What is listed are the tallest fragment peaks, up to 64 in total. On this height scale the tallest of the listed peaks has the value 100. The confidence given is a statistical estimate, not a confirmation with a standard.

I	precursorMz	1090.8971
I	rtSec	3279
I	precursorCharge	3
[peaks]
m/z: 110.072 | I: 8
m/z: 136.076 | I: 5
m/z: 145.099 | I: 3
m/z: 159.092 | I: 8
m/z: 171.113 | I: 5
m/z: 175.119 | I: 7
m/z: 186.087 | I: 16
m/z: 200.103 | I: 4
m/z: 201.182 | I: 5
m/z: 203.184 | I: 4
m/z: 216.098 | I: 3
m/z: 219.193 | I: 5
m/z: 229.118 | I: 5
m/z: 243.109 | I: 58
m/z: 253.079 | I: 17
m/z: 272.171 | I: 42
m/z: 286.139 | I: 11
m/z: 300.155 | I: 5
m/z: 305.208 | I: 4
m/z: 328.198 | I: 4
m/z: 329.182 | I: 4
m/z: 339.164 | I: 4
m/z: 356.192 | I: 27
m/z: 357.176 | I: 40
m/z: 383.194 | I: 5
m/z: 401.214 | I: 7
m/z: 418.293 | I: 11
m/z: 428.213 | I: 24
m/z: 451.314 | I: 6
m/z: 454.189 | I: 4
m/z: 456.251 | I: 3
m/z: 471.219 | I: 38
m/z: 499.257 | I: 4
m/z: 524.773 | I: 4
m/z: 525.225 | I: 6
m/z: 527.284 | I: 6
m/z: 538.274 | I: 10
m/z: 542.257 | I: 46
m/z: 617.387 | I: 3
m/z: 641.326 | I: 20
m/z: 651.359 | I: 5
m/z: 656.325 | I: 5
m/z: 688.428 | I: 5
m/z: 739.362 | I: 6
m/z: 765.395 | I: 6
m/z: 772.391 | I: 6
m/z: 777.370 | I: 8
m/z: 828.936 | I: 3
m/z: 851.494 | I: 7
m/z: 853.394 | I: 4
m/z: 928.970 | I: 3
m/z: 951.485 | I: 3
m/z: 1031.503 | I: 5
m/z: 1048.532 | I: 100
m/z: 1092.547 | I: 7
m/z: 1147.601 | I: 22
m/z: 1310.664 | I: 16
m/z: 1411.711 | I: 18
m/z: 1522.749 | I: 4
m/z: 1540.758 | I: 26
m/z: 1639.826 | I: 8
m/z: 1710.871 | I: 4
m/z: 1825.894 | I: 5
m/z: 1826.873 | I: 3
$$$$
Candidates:
  [+304.2054]-LQAAYPGSNAEHIAEQQALVIDNWNTL - 0.55
Precursor neutral mass: 3269.669 Da
Fragment annotation: 110.072 (imm. H), 136.076 (imm. Y), 159.092 (imm. W), 305.208 (whole tag), 329.182 (y3-H2O), 418.293 (b1), 617.387 (b3), 688.428 (b4), 772.391 (b12^2), 828.936 (b13^2), 851.494 (b5), 928.970 (b15^2), 1048.532 (b17-NH3^2), 1092.547 (b18^2), 1639.826 (b13-NH3), 1710.871 (b14-NH3)

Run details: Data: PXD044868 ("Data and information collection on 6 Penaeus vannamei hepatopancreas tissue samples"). Sample from Penaeus vannamei. Sample conditions: material: hepatopancreas; treatment: white spot syndrome virus infection; time: 12 h post infection. The proteins underwent trypsin digestion. Instrument for these spectra: Q Exactive HF.